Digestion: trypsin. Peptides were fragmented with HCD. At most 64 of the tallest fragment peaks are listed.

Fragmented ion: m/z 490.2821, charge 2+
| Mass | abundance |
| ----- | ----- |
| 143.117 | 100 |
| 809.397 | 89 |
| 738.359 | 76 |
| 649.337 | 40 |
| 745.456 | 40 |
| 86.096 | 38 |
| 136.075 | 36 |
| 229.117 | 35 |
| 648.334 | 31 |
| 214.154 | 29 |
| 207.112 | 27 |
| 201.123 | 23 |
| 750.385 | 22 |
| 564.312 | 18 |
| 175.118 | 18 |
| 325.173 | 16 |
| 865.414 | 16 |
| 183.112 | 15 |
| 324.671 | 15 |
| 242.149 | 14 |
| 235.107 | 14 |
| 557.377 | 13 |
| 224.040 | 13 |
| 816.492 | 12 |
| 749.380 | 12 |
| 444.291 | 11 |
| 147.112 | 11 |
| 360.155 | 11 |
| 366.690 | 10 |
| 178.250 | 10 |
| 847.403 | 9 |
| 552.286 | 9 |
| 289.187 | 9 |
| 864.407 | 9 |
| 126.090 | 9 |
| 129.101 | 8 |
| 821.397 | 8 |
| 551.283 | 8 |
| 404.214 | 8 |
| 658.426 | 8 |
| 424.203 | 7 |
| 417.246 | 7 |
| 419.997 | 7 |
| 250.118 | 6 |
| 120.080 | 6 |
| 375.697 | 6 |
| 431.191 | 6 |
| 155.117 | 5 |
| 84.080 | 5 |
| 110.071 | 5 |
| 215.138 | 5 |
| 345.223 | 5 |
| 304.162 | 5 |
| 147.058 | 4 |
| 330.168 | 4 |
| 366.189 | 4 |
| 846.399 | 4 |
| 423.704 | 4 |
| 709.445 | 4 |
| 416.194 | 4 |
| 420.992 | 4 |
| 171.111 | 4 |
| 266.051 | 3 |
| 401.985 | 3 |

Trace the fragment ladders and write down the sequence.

From precursor m/z 490.2821 and charge 2+, the neutral mass comes to 978.550 Da.

From the C-terminus, the y series, with water plus one proton (19.018) as its origin:
y1 175.118: +156.100 = R
y3 345.223: +170.105 = a gap that fits A + V, or G + L/I (order open)
y4 444.291: +99.068 = V
y5 557.377: +113.086 = L/I
y6 658.426: +101.049 = T
y7 745.456: +87.030 = S
y8 816.492: +71.036 = A
Last y ion to whole peptide (MH+): 163.06 = Y

So far the sequence reads YASTLV<gap 170.105>R, with masses in place of the unread parts. L = Leu or Ile.

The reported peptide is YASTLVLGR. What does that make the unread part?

LG accounts for the 170.105 gap (calc. 170.106).
Total: 978.550 Da calculated, 978.550 Da from the precursor.

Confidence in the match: 99%
Peak labels: 86.10 (imm. L/I), 136.08 (imm. Y), 175.12 (y1), 207.11 (a2), 235.11 (b2), 345.22 (y3), 444.29 (y4), 557.38 (y5), 658.43 (y6), 745.46 (y7), 816.49 (y8)